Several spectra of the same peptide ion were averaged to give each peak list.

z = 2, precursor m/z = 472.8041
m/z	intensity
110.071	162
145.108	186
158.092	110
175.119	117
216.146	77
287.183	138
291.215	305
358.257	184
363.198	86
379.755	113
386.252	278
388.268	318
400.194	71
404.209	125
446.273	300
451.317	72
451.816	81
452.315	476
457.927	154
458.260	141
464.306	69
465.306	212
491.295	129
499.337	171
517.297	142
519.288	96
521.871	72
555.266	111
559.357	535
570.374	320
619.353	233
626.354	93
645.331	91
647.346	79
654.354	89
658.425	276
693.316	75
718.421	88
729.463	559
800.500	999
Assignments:
ion	m/z
cleaved tag	145.11
y1-NH3	158.09
y1	175.12
b1	216.15
b2	287.18
a3	358.26
b3	386.25
y4	446.27
b4	499.34
y5	559.36
b5	570.37
y6	658.43
y7	729.46
Hits:
1. (+144.10)-AAVIAVTR | very strong
Modifications: an iTRAQ 4-plex tag on the N-terminus; Molecular formula: C39[13C]3H77N12[15N]O11; Matched intensity: 41%; Residues the ladder does not order: V6-T7

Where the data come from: The sample derives from Plasmodium falciparum. The experiment used HCD for fragmentation.